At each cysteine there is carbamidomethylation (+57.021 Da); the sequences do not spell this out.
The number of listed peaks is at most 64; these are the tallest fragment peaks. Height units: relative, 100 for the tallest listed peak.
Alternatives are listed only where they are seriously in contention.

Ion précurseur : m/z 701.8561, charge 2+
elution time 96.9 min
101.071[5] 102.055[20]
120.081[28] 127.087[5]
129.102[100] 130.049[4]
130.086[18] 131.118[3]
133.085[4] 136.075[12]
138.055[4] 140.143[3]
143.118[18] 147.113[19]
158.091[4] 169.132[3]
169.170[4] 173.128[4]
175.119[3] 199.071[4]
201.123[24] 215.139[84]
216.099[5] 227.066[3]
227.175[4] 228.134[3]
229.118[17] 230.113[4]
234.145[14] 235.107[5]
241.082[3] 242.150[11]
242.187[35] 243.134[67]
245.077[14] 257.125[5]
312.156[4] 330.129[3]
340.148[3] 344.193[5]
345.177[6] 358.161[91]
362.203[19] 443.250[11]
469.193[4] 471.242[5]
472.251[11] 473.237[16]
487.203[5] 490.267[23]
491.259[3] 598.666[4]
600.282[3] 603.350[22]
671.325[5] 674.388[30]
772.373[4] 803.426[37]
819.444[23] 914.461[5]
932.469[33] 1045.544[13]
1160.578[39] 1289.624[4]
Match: LQ(deam)DLEEALQQSK
Est. probability: 99%
Also possible: none found
Elemental formula: C59H99N15O24
Calculated monoisotopic mass: 1401.6987 Da
Error: -0.8 ppm
Matched intensity: 79%
Bond coverage: 11 of 11
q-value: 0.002
Measured neutral mass: 1401.698 Da
Order not shown by the fragments: none
What each peak is:
101.071  imm Q
102.055  imm E
129.102  y1-H2O
130.086  y1-NH3
147.113  y1
201.123  int(DL-CO)
215.139  a2
216.099  int(QS)
229.118  int(DL)
234.145  y2
242.150  int(LQ)
243.134  b2
245.077  int(Q(deam)D)
257.125  int(QQ)
330.129  int(EEA)
340.148  b3-H2O
344.193  y3-H2O
345.177  y3-NH3
358.161  b3
362.203  y3
443.250  a4
471.242  b4
472.251  y4-H2O
473.237  y4-NH3
487.203  int(Q(deam)DLE)
490.267  y4
600.282  b5
603.350  y5
674.388  y6
803.426  y7
914.461  y8-H2O
932.469  y8
1045.544  y9
1160.578  y10
1289.624  y11

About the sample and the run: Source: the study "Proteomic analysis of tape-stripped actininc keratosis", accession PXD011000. The sample is from Homo sapiens. Conditions of this sample: material: skin stratum corneum (tape strip); clinical group: normal skin. The enzyme used for digestion was trypsin. Spectra from Q Exactive, fragmentation method HCD.